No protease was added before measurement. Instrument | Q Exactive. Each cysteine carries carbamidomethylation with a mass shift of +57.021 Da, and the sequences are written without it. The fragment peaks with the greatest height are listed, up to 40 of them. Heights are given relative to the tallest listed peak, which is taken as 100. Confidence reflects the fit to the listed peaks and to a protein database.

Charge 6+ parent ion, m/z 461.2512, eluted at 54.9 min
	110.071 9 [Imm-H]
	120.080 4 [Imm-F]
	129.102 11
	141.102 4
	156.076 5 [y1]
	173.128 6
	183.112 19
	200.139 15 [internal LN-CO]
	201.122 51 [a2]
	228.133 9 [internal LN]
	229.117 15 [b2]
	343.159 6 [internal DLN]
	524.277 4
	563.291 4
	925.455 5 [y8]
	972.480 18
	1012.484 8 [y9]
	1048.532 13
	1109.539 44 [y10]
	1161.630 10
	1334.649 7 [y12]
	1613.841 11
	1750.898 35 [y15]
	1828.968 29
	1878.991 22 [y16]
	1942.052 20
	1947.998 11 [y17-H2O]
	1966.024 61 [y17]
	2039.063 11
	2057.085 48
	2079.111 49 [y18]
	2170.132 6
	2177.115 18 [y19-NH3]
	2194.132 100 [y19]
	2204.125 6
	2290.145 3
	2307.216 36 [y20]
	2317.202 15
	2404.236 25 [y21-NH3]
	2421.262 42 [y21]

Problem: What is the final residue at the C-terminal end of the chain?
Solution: Residue: histidine (H).

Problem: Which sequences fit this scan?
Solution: LDLNLDLSKFRLPQPSSGRESPRH
Reliability: high

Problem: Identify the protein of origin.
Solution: NADH dehydrogenase [ubiquinone] flavoprotein 3, mitochondrial (Ndufv3, Q8BK30), residues 81 to 104.

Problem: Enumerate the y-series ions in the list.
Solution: y1, y8, y9, y10, y12, y15, y16, y17, y18, y19, y20 and y21.

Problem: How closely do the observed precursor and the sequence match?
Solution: The m/z calculates to 461.2510, so the error is +0.4 ppm.